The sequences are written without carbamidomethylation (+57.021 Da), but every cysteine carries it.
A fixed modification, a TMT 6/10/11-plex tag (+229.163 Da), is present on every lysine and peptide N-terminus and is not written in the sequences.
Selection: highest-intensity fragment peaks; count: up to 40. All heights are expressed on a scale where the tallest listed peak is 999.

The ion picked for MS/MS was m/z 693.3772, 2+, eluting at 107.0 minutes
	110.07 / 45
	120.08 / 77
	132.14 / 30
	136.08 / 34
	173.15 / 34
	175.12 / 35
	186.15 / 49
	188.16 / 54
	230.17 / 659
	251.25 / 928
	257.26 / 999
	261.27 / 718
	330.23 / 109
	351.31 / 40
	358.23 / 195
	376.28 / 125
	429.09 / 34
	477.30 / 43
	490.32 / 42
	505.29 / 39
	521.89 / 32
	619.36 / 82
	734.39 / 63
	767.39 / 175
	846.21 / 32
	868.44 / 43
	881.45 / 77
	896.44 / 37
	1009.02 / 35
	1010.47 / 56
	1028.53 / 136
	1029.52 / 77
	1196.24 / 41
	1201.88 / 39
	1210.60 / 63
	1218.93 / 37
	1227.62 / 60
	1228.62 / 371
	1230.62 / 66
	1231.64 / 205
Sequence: QFFDENK, 0.99
Error: +0.4 ppm | Share of listed intensity explained: 32% | Bonds covered: 6 of 6 | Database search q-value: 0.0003 | Observed mass: 1384.740 Da | Residues the ladder does not order: none
Fragment annotation:
	110.07 / 45 <unassigned>
	120.08 / 77 <imm(F)>
	132.14 / 30 <unassigned>
	136.08 / 34 <unassigned>
	173.15 / 34 <unassigned>
	175.12 / 35 <unassigned>
	186.15 / 49 <unassigned>
	188.16 / 54 <unassigned>
	230.17 / 659 <whole tag>
	251.25 / 928 <unassigned>
	257.26 / 999 <unassigned>
	261.27 / 718 <unassigned>
	330.23 / 109 <a1>
	351.31 / 40 <unassigned>
	358.23 / 195 <b1>
	376.28 / 125 <y1>
	429.09 / 34 <unassigned>
	477.30 / 43 <a2>
	490.32 / 42 <y2>
	505.29 / 39 <b2>
	521.89 / 32 <unassigned>
	619.36 / 82 <y3>
	734.39 / 63 <y4>
	767.39 / 175 <b4>
	846.21 / 32 <unassigned>
	868.44 / 43 <a5>
	881.45 / 77 <y5>
	896.44 / 37 <b5>
	1009.02 / 35 <unassigned>
	1010.47 / 56 <unassigned>
	1028.53 / 136 <y6>
	1029.52 / 77 <unassigned>
	1196.24 / 41 <unassigned>
	1201.88 / 39 <unassigned>
	1210.60 / 63 <unassigned>
	1218.93 / 37 <unassigned>
	1227.62 / 60 <unassigned>
	1228.62 / 371 <unassigned>
	1230.62 / 66 <unassigned>
	1231.64 / 205 <unassigned>

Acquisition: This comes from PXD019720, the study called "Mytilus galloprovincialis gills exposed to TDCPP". Sample organism: Mytilus galloprovincialis. Experimental condition: run type: fraction series; material: gills; mixed conditions: control, solvent control (acetone) and TDCPP 10 µg/L at 7 and 28 days; extract: high pH reversed-phase peptide fraction; fraction: fraction 5. For digestion, trypsin was used. Tandem mass spectra were obtained on LTQ Orbitrap Elite.